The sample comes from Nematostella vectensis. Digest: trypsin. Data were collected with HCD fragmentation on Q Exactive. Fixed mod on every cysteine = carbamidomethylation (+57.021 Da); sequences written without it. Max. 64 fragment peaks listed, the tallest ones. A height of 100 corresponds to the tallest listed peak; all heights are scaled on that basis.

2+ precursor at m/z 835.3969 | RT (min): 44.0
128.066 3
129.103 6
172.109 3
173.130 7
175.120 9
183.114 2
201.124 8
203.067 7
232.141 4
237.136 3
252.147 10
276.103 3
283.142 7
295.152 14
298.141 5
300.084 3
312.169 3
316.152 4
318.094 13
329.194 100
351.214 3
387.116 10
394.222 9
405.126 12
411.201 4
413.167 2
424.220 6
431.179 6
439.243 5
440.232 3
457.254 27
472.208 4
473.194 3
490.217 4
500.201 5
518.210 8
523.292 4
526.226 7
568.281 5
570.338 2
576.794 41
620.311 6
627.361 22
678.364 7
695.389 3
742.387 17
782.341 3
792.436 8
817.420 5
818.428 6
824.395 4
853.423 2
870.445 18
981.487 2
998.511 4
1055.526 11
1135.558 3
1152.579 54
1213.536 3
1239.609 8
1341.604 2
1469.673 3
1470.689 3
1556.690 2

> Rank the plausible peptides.
ISDDSPGQQDGIQPGR (99%)

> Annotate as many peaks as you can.
329.194: y(3)
1152.579: y(11)
576.794: y(11)(2+)
457.254: y(4)
627.361: y(6)
870.445: y(8)
742.387: y(7)
318.094: int(SDD)
405.126: int(SDDS)
1055.526: y(10)
175.120: y(1)
518.210: b(5)
1239.609: y(12)
201.124: b(2)
526.226: int(PGQQD)
203.067: int(SD)
283.142: int(PGQ)
173.130: a(2)
620.311: y(12)(2+)
431.179: b(4)
568.281: y(11)-NH3(2+)
298.141: b(3)-H2O
500.201: b(5)-H2O
439.243: y(4)-H2O
411.201: int(PGQQ)
232.141: y(2)
316.152: b(3)
998.511: y(9)
490.217: a(5)
440.232: y(4)-NH3
312.169: y(3)-NH3
1213.536: b(12)
782.341: b(8)-H2O
1135.558: y(11)-NH3
1469.673: y(14)
300.084: int(SDD-H2O)
981.487: y(9)-NH3
413.167: b(4)-H2O
1556.690: y(15)
570.338: y(5)
853.423: y(8)-NH3
1341.604: b(13)
183.114: b(2)-H2O

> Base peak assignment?
Ion y(3) is the peak at m/z 329.194: the last 3 residues (PGR), charge 1+.

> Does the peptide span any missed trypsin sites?
No missed sites.